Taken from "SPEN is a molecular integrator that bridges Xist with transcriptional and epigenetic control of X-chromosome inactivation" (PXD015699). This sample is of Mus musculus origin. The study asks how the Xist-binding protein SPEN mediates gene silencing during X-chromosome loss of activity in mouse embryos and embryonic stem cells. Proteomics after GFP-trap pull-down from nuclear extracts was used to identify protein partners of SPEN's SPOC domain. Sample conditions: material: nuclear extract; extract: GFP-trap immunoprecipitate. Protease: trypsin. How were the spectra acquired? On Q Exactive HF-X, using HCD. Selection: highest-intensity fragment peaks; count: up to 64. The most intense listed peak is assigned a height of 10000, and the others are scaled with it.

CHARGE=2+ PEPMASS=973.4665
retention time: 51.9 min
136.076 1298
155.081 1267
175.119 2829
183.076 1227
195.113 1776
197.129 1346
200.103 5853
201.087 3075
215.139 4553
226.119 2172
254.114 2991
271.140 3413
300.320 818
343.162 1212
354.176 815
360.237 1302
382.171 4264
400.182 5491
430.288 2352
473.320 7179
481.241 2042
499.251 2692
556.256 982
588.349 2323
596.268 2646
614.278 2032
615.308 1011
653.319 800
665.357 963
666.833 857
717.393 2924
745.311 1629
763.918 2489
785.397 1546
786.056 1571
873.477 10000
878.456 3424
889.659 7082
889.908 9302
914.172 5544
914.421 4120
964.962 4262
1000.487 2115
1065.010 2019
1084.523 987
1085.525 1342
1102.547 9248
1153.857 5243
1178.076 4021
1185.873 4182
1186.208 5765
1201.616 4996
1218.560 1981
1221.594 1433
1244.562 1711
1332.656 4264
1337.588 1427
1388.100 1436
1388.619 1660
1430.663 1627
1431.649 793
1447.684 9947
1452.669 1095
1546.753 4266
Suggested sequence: EAAQVDMVNDGVEDLRGK
Conf.: 99%
PTMs: none; Formula: C79H132N24O31S; Matched intensity: 52%; Cleavages seen: 11 of 17; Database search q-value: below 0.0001; From protein: Glutathione S-transferase P 2 (Gstp2, P46425); Species: Mus musculus; Observed mass: 1944.918 Da; Order not shown by the fragments: E1-A2, A3-Q4, N9-D10, G11-V12, R16-K18
Annotation: 183.076 b2-H2O, 200.103 AQ internal, 201.087 b2, 254.114 b3-H2O, 271.140 AAQ internal, 343.162 QVD internal, 360.237 y3, 382.171 b4-H2O, 400.182 b4, 473.320 y4, 481.241 b5-H2O, 499.251 b5, 588.349 y5, 596.268 b6-H2O, 614.278 b6, 666.833 y12++, 717.393 y6, 873.477 y8, 964.962 precursor-NH3++, 1085.525 y10-NH3, 1102.547 y10, 1201.616 y11, 1332.656 y12, 1430.663 y13-NH3, 1447.684 y13, 1546.753 y14